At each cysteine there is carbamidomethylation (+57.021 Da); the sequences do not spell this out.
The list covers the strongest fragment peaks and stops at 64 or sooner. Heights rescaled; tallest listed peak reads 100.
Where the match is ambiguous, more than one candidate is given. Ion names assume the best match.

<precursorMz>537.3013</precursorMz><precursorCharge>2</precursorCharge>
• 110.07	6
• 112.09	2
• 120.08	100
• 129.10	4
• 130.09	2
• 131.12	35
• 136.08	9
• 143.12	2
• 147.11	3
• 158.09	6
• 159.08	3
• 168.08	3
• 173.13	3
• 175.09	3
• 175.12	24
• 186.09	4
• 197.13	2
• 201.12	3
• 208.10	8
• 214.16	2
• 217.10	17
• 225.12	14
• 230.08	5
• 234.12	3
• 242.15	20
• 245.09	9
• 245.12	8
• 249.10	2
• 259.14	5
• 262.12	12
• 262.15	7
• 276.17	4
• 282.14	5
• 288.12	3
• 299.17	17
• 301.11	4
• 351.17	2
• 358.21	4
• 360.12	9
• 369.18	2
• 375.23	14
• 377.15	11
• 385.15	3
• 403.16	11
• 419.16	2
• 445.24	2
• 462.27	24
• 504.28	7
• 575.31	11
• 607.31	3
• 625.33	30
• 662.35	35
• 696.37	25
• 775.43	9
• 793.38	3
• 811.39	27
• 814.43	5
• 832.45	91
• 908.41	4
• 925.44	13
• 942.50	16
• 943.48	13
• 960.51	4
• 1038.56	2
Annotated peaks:
175.12 y1 +R
276.17 y2 +T
375.23 y3 +V
504.28 y4 +E
575.31 y5 +A
662.35 y6 +S
775.43 y7 +L
832.45 y8 +G
960.51 y9 +Q
242.15 b2 +LQ
299.17 b3 +G
158.09 y1-NH3
259.14 y2-NH3
358.21 y3-NH3
942.50 y9-H2O
943.48 y9-NH3
225.12 b2-NH3
282.14 b3-NH3
214.16 a2
159.08 int SA
173.13 int LS-CO
186.09 int QG
201.12 int LS
288.12 int SAE
112.09 R-NH3 immonium
Rank 1: LQGLSAEVTR
Match probability: 99%
PTMs: none
Error: +0.3 ppm
Bonds covered: 9 of 9
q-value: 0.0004
Order not fixed by the main ion series: none

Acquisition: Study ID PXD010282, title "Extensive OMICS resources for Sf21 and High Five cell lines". Organisms in this study: Spodoptera frugiperda and Trichoplusia ni. Recorded for this sample: strain: Sf21; material: cells; extract: tryptic peptides, high pH reversed-phase prefractionated; method: MaxQuant Andromeda peak list, HCD FTMS. Enzymatic digestion was performed using trypsin. Processing: isotope clusters collapsed and converted to charge 1; other peaks left as measured.